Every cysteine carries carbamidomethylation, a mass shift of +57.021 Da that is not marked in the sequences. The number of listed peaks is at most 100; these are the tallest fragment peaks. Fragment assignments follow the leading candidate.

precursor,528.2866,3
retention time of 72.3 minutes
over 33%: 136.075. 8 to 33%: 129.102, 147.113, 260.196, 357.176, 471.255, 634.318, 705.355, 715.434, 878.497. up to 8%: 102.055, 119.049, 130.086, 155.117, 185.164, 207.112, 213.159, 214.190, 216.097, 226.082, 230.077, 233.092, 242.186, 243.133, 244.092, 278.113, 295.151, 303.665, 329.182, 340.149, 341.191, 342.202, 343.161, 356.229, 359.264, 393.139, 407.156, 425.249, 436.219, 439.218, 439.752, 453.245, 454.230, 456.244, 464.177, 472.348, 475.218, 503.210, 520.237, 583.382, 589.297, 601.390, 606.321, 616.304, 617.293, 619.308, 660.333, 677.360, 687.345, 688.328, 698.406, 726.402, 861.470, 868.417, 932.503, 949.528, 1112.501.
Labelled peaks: 147.113 y1 +K, 260.196 y2 +L, 359.264 y3 +V, 472.348 y4 +L, 601.390 y5 +E, 715.434 y6 +N, 878.497 y7 +Y, 439.752 y7++, 949.528 y8 +A, 242.186 b2 +KL, 356.229 b3 +N, 471.255 b4 +D, 634.318 b5 +Y, 705.355 b6 +A, 868.417 b7 +Y, 129.102 y1-H2O, 130.086 y1-NH3, 583.382 y5-H2O, 698.406 y6-NH3, 861.470 y7-NH3, 932.503 y8-NH3, 453.245 b4-H2O, 454.230 b4-NH3, 616.304 b5-H2O, 617.293 b5-NH3, 687.345 b6-H2O, 688.328 b6-NH3, 214.190 a2, 606.321 a5, 677.360 a6, 185.164 LV-CO internal, 213.159 LV internal, 216.097 NE-CO internal, 226.082 NE-H2O internal, 230.077 ND internal, 243.133 EL internal, 244.092 NE internal, 278.113 YN internal, 342.202 ELV internal, 343.161 LND internal, 357.176 NEL internal, 393.139 NDY internal, 407.156 YNE internal, 456.244 NELV internal, 464.177 NDYA internal, 520.237 YNEL internal, 102.055 imm. E, 136.075 imm. Y
Best candidate: KLNDYAYNELVLK (firm)
PTMs: none; Elemental formula: C73H115N17O22; Calculated mass: 1581.8403 Da; Cleavages seen: 11 of 12; From protein: Amidohydrolase-related domain-containing protein (Mp_7g01790, A0AAF6BV55); Location: 103-115

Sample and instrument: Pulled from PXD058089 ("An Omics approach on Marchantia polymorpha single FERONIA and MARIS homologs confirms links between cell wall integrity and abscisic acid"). Taxon: Marchantia polymorpha. Sample details: run type: fraction series; material: thallus with rhizoids; pooled conditions: Tak-1, Tak-2, Mpfer-1, Mpmri-1; extract: strong cation exchange fractionation; fraction: SCX fraction 8. The proteins had been digested by trypsin. Note that the data were acquired on Q Exactive Plus with HCD fragmentation.